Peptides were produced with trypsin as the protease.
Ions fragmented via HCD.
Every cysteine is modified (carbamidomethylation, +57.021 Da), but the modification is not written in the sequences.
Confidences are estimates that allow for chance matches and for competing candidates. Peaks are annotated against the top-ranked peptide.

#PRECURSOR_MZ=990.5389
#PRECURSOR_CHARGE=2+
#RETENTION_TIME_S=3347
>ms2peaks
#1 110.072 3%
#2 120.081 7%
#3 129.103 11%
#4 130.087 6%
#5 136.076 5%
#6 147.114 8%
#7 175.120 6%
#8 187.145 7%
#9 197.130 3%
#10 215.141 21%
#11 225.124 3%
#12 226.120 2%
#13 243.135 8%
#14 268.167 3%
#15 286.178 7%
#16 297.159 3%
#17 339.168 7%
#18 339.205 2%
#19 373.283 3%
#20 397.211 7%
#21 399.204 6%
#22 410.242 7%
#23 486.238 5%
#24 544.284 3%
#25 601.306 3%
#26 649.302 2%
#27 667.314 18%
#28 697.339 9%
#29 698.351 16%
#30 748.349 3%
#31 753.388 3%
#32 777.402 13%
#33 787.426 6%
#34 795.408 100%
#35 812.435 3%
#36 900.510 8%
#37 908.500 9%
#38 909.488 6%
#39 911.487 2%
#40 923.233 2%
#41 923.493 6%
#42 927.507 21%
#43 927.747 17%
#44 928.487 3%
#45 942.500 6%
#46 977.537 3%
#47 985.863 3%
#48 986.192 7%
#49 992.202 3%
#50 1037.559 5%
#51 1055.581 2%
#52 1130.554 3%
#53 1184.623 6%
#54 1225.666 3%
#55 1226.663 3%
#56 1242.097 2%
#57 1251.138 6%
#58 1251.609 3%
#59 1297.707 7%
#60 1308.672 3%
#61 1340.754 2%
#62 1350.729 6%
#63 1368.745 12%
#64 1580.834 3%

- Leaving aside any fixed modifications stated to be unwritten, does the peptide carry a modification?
  None.

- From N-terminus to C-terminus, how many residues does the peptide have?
  It contains 19 residues.

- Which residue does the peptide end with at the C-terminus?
  Lysine, i.e. K.

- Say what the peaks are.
  795.408 y7, 215.141 b2, 698.351 y6, 777.402 y7-H2O, 129.103 y1-H2O, 908.500 y8, 147.114 y1, 397.211 y3, 410.242 b5-H2O, 120.081 immonium F, 187.145 a2, 286.178 b3, 130.087 y1-NH3, 399.204 internal AAQQ, 136.076 immonium Y, 486.238 internal PPGFS, 197.130 b2-H2O, 1226.663 y11 iso1, 601.306 y5, 1225.666 y11, 812.435 b9, 268.167 b3-H2O, 544.284 y4, 339.205 b4-H2O, 649.302 internal PPGFSY

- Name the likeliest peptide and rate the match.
  1. TLAAAAQQGFLLPPGFSYK	secure, 99%

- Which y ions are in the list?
  y1, y3, y4, y5, y6, y7, y8 and y11.

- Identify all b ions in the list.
  b2, b3 and b9.